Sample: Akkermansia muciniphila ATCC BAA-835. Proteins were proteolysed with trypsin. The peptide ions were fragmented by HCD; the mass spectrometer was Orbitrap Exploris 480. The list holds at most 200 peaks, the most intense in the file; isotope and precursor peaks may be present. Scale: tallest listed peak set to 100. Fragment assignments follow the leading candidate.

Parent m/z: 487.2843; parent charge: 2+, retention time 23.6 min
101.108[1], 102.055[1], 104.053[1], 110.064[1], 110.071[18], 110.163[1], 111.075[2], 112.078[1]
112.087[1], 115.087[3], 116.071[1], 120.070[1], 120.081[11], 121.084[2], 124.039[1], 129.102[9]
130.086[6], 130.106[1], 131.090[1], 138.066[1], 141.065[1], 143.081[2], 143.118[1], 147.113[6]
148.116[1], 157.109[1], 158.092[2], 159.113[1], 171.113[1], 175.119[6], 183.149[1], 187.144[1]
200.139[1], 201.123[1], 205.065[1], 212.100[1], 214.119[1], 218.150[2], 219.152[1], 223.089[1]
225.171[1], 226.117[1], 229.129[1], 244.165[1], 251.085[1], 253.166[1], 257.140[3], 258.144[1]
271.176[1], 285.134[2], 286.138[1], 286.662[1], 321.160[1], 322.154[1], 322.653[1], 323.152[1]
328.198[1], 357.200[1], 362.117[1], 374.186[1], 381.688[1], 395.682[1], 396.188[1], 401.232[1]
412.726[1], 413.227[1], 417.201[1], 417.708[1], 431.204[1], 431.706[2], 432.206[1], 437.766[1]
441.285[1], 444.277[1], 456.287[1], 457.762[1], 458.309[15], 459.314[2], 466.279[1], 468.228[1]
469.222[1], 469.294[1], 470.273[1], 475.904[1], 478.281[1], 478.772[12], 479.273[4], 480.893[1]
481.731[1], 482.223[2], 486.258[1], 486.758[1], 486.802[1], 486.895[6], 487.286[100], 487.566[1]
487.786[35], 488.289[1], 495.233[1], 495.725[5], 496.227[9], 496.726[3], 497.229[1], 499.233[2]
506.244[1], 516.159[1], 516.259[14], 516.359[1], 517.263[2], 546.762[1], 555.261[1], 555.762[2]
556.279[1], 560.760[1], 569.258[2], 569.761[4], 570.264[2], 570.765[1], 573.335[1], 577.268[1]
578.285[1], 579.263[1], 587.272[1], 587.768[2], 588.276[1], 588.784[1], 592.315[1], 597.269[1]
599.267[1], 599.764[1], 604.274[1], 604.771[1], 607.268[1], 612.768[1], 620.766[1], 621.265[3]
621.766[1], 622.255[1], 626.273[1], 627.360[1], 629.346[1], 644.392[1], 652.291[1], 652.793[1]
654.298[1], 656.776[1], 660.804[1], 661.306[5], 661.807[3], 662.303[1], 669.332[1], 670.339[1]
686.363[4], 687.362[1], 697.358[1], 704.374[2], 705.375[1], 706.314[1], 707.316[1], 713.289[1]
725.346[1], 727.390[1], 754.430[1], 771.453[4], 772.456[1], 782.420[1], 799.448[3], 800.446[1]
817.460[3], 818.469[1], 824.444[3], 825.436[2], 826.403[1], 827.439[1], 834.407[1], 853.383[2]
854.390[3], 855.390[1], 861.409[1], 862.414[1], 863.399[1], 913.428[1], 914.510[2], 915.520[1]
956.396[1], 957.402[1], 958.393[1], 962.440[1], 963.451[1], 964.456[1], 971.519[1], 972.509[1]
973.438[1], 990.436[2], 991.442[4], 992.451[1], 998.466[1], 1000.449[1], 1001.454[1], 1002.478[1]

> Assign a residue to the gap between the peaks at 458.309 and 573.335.
A gap of 115.026 fits aspartate (D), residue mass 115.027.

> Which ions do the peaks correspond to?
104.053 (imm(M)), 112.087 (imm(R-NH3)), 157.109 (y1-H2O), 158.092 (y1-NH3), 175.119 (y1), 253.166 (b2-NH3), 271.176 (y2-NH3), 286.138 (DLG internal), 328.198 (y3-NH3), 401.232 (b3), 441.285 (y4-NH3), 458.309 (y4), 459.314 (y4 iso1), 478.281 (parent-H2O^2), 478.772 (parent-NH3^2), 479.273 (parent-NH3^2 iso1), 487.286 (parent^2), 487.786 (parent^2 iso1), 488.289 (parent^2 iso2), 499.233 (b4-NH3), 516.259 (b4), 517.263 (b4 iso1), 573.335 (y5), 629.346 (b5), 669.332 (b6-NH3), 670.339 (b6-NH3 iso1), 686.363 (b6), 687.362 (b6 iso1), 704.374 (y6), 705.375 (y6 iso1), 771.453 (a7), 772.456 (a7 iso1), 782.420 (b7-NH3), 799.448 (b7), 800.446 (b7 iso1), 817.460 (y7), 818.469 (y7 iso1)

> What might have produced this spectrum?
RLMDLGIR [99%]
Another precursor seems to contribute: HFSRDFAEFCAK (3+, m/z 486.56): 147.113 (y1), 218.150 (y2), 285.134 (b2), 321.160 (y3), 468.228 (y4), 597.269 (y5), 990.436 (b8)